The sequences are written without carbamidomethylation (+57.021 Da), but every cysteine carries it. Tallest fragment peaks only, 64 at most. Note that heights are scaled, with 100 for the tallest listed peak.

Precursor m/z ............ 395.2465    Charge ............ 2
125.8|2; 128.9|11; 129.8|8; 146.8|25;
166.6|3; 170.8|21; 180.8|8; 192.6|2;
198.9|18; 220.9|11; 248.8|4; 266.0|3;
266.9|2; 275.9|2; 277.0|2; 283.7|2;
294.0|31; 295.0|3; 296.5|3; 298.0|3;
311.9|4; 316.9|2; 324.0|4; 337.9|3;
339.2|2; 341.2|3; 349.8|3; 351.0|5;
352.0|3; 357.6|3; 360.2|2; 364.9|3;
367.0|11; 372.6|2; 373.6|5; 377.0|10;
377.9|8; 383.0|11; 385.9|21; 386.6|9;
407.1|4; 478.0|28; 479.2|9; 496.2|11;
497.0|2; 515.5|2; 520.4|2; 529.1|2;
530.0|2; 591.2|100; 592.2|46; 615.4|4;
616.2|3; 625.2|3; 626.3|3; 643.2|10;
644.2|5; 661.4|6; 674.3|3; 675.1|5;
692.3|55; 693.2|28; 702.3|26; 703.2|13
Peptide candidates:
#1 PTLAIFK [99%]
PTMs: none; Calculated mass: 788.4796 Da; Precursor mass error: -1.5 ppm; Observed mass: 788.478 Da; Termini: one end was not made by the enzyme; Residues the ladder does not order: none
Fragment annotation:
125.8|2 = n/a; 128.9|11 = y1-H2O; 129.8|8 = n/a; 146.8|25 = y1;
166.6|3 = n/a; 170.8|21 = a2; 180.8|8 = b2-H2O; 192.6|2 = n/a;
198.9|18 = b2; 220.9|11 = n/a; 248.8|4 = n/a; 266.0|3 = n/a;
266.9|2 = n/a; 275.9|2 = y2-H2O; 277.0|2 = y2-NH3; 283.7|2 = n/a;
294.0|31 = y2; 295.0|3 = n/a; 296.5|3 = n/a; 298.0|3 = n/a;
311.9|4 = b3; 316.9|2 = n/a; 324.0|4 = n/a; 337.9|3 = n/a;
339.2|2 = n/a; 341.2|3 = n/a; 349.8|3 = n/a; 351.0|5 = n/a;
352.0|3 = n/a; 357.6|3 = n/a; 360.2|2 = n/a; 364.9|3 = n/a;
367.0|11 = n/a; 372.6|2 = n/a; 373.6|5 = n/a; 377.0|10 = n/a;
377.9|8 = n/a; 383.0|11 = b4; 385.9|21 = parent-H2O^2; 386.6|9 = n/a;
407.1|4 = y3; 478.0|28 = y4; 479.2|9 = y4 iso1; 496.2|11 = b5;
497.0|2 = n/a; 515.5|2 = n/a; 520.4|2 = n/a; 529.1|2 = n/a;
530.0|2 = n/a; 591.2|100 = y5; 592.2|46 = y5 iso1; 615.4|4 = n/a;
616.2|3 = n/a; 625.2|3 = b6-H2O; 626.3|3 = n/a; 643.2|10 = b6;
644.2|5 = b6 iso1; 661.4|6 = n/a; 674.3|3 = y6-H2O; 675.1|5 = n/a;
692.3|55 = y6; 693.2|28 = y6 iso1; 702.3|26 = n/a; 703.2|13 = n/a

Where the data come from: Source organism: Rhizobium cf. leguminosarum. Recorded for this sample: material: whole cell lysate; treatment: sulfoquinovose. The enzyme used for digestion was trypsin. The measurements used LTQ Orbitrap Elite as the mass spectrometer and CID for fragmentation. Fragment masses are of low resolution, good to about 0.5 m/z.